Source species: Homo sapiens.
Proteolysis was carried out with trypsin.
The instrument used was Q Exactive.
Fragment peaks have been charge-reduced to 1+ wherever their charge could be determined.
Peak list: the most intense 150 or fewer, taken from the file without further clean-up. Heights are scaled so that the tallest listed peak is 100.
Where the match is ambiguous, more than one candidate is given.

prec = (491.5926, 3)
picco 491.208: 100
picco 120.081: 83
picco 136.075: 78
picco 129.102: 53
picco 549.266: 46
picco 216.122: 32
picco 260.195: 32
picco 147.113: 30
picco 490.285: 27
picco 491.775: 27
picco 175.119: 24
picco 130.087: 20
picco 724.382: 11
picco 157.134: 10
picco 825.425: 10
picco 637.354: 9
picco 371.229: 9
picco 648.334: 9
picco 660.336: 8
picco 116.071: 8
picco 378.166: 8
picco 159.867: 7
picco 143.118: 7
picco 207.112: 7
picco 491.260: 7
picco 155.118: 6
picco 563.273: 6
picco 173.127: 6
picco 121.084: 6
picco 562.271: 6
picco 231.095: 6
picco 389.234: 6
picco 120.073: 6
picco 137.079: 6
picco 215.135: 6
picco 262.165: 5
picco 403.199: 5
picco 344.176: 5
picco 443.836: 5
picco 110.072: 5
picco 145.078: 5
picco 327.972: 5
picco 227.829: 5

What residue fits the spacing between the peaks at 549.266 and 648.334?
The spacing of 99.068 matches valine (V), whose residue mass is 99.068.

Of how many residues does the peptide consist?
13 amino acid residues.

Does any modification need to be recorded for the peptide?
No modifications to list.

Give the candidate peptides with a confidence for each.
- KEYGAVTSFTELK (99%)

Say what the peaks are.
120.081 [F immonium], 136.075 [Y immonium], 129.102 [y1-H2O], 549.266 [b5], 260.195 [y2], 147.113 [y1], 130.087 [y1-NH3], 724.382 [y6], 825.425 [y7], 637.354 [y5], 371.229 [y3-H2O], 648.334 [b6], 378.166 [FTE internal], 121.084 [F immonium 13C], 231.095 [TE internal], 389.234 [y3], 137.079 [Y immonium 13C], 403.199 [b3-H2O]